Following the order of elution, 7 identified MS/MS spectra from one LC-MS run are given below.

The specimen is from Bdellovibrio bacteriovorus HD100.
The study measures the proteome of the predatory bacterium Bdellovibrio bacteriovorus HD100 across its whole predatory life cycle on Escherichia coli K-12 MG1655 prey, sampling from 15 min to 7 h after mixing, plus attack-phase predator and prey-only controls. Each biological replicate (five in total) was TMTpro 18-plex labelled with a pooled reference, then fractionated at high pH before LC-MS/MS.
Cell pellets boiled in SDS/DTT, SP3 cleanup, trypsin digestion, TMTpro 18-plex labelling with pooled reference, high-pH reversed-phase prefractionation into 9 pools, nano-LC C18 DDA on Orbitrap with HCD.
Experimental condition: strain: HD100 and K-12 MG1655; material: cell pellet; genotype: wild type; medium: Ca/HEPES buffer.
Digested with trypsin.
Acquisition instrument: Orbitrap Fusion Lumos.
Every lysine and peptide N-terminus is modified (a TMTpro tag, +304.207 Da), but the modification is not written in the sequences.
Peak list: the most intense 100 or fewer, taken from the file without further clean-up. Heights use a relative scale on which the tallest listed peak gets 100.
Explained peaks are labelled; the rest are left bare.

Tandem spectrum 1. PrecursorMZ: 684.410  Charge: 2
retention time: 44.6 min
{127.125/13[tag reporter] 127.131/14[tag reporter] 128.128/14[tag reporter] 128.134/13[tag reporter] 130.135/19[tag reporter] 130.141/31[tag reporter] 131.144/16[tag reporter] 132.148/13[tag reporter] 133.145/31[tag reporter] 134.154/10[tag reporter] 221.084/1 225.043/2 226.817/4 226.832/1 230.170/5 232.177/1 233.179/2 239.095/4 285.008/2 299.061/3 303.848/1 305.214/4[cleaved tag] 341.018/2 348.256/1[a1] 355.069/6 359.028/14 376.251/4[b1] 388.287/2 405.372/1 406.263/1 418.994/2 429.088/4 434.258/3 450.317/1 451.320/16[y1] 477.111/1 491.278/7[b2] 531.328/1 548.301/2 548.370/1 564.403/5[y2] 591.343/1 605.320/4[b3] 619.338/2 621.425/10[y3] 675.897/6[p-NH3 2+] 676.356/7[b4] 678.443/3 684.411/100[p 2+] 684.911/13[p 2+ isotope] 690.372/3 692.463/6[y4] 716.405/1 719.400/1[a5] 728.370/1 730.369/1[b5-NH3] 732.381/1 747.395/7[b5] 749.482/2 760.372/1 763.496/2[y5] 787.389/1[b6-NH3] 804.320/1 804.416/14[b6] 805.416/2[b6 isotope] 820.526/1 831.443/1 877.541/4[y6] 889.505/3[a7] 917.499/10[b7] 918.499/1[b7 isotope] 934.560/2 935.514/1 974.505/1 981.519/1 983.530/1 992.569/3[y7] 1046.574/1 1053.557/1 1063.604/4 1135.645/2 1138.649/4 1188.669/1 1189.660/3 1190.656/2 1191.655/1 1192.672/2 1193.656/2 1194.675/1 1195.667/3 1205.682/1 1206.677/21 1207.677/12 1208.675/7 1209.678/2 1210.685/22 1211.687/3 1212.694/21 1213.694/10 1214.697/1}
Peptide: ADNAAGIK [high, 99%]
Modified residues: only the fixed ones
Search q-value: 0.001
Measured neutral mass: 1366.805 Da
Another precursor seems to contribute: ENAANIK, 2+, precursor 684.41. Ions: 548.301 [b2], 619.338 [b3], 678.443 [y3], 690.372 [b4], 749.482 [y4], 820.526 [y5], 934.560 [y6]

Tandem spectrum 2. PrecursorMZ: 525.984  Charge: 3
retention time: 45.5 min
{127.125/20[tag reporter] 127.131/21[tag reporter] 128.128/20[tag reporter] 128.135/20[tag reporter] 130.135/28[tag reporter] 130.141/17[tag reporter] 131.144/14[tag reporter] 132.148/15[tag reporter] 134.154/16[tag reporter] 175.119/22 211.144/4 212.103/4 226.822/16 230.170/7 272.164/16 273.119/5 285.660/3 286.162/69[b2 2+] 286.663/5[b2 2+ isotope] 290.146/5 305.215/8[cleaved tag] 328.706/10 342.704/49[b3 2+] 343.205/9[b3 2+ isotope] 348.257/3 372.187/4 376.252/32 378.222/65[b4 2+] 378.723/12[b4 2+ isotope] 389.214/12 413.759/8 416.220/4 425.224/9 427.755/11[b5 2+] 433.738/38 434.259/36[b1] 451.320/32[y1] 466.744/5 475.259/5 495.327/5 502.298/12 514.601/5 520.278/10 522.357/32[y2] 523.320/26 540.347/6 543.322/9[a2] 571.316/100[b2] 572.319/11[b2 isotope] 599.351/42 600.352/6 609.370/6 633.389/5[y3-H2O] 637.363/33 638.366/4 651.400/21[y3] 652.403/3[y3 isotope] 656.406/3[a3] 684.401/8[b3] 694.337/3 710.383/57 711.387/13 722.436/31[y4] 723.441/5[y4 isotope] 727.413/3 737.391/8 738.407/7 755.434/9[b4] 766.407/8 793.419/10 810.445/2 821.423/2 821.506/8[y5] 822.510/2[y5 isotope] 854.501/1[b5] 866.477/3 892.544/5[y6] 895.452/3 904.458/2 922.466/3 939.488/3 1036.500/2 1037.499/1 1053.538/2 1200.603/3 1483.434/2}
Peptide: EHIAVAEAK [high, 99%]
Modified residues: only the fixed ones
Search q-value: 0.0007
Measured neutral mass: 1574.930 Da

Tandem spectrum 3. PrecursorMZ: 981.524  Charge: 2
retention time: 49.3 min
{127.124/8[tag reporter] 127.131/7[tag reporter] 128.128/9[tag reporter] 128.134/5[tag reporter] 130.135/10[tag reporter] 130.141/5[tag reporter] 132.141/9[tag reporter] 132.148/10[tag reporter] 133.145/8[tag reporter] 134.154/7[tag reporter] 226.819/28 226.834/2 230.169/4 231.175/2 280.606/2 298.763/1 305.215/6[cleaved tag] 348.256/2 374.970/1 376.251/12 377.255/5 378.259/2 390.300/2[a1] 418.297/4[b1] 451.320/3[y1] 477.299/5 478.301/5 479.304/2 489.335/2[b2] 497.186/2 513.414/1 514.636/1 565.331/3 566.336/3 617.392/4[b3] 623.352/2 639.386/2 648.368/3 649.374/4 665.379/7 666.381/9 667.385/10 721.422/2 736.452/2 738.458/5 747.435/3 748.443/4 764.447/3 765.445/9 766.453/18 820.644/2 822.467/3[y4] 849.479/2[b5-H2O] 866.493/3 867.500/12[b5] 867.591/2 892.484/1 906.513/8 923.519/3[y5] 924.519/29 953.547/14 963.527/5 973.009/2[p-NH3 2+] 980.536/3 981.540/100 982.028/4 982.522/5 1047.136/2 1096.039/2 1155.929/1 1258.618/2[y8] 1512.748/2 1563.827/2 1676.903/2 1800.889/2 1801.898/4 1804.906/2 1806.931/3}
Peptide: LAQSYDGTQENK [fairly high, 90%]
Modified residues: only the fixed ones
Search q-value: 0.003
Measured neutral mass: 1961.033 Da

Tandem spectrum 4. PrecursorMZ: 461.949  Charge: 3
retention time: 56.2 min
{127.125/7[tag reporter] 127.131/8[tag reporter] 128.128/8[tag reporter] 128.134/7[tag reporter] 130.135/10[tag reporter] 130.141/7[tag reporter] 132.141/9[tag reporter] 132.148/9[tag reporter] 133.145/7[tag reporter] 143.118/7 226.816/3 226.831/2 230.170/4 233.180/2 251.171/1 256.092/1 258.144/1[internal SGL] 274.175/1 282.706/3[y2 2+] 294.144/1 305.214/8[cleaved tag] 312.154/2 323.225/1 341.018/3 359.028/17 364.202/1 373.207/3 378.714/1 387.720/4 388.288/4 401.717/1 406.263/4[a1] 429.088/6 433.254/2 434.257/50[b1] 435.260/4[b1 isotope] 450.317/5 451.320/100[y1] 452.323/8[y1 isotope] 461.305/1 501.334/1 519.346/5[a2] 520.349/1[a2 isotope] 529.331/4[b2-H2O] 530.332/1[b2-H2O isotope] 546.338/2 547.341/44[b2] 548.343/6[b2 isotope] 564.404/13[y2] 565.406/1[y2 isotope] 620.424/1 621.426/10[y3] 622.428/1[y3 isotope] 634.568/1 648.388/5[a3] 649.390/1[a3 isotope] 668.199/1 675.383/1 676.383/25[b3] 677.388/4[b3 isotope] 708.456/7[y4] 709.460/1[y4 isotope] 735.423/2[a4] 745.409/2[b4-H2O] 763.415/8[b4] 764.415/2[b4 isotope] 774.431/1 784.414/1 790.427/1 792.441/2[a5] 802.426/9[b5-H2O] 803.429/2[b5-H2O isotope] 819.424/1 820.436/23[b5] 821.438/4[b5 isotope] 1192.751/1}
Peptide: ELESGLK [high, 99%]
Modified residues: only the fixed ones
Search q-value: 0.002
Measured neutral mass: 1382.825 Da

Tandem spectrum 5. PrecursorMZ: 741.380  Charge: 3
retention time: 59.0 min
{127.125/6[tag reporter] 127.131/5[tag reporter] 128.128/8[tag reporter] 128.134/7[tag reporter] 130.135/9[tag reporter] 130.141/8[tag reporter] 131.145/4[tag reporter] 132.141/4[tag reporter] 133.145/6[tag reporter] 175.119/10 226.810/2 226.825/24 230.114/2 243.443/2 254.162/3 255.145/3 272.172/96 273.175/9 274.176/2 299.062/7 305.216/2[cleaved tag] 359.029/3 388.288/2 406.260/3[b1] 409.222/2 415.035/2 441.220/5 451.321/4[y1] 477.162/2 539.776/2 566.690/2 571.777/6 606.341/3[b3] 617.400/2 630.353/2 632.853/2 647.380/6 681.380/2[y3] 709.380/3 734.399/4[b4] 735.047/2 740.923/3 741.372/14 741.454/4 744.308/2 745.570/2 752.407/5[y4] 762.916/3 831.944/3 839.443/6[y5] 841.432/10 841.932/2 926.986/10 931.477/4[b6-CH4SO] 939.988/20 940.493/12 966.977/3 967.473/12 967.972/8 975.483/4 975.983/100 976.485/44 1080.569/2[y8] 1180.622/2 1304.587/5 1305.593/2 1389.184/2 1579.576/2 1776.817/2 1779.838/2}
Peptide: TAEQM(ox)NFAGLSADDK [fairly high, 90%]
Modified residues: oxidation on M5
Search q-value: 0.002
Measured neutral mass: 2221.118 Da

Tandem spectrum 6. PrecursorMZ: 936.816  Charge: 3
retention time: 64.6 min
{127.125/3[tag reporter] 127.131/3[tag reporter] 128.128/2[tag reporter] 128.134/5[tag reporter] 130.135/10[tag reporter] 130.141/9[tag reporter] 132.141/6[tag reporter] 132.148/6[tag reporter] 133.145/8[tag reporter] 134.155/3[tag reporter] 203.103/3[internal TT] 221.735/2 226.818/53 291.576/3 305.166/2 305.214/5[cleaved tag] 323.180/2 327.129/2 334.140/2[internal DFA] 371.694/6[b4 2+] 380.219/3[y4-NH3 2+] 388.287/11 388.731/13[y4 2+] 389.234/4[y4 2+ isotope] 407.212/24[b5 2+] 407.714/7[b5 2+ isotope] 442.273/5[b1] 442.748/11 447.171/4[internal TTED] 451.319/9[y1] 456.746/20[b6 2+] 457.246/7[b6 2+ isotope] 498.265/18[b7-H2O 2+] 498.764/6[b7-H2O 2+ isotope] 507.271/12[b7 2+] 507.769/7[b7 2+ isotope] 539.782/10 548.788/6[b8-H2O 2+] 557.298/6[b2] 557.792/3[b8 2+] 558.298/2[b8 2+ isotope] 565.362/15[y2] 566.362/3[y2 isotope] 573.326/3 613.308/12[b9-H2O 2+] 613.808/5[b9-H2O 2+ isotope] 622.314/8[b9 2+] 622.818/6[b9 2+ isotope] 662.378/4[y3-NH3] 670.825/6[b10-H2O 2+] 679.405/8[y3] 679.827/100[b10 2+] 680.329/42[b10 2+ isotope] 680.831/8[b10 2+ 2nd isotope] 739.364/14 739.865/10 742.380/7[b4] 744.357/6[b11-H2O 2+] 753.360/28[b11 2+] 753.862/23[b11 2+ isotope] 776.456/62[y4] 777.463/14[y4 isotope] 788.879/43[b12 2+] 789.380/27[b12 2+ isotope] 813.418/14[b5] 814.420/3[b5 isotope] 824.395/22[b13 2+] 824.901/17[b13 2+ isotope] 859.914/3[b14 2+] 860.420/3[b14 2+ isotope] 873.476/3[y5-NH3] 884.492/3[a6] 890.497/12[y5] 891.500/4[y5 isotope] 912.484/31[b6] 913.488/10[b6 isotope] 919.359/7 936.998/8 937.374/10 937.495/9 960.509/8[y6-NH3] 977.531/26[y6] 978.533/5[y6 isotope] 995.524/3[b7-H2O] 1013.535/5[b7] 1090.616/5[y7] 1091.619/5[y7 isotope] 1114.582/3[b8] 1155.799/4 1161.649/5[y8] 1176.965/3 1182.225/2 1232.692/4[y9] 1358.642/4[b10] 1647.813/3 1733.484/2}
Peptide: HDGQAVTTEDFAAAISNPNNK [high, 99%]
Modified residues: only the fixed ones
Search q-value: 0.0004
Measured neutral mass: 2807.426 Da

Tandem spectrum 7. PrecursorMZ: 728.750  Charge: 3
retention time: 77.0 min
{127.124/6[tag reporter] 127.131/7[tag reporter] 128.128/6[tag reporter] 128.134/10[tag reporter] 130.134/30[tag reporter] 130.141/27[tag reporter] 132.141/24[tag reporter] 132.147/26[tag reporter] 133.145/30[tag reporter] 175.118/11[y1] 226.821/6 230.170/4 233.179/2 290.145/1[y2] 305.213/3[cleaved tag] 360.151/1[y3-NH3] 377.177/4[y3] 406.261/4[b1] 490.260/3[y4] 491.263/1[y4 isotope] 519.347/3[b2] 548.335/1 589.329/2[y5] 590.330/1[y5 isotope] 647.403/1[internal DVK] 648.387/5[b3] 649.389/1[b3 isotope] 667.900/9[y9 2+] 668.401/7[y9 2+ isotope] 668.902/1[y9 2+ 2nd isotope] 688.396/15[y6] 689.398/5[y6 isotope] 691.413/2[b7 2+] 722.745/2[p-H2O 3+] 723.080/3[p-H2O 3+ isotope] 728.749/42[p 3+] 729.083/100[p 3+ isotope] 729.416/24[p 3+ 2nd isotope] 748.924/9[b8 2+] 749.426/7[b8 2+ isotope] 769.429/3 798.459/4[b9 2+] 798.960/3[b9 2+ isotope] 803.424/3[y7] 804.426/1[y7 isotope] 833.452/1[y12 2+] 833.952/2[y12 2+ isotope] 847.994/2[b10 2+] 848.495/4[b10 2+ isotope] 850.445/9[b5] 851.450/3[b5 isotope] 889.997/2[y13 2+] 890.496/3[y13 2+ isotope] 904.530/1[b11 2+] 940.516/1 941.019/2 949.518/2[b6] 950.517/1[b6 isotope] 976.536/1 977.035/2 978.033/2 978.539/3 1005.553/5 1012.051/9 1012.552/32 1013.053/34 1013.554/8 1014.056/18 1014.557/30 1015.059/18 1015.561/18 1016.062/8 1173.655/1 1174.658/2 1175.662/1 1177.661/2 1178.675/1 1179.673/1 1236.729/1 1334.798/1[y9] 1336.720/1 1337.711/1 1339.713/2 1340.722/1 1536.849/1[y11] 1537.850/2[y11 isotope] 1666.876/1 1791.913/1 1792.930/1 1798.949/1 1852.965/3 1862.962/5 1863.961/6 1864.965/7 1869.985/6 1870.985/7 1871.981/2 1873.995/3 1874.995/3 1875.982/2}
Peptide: TLESDVKDVVLSDR [high, 99%]
Modified residues: only the fixed ones
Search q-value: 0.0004
Measured neutral mass: 2183.228 Da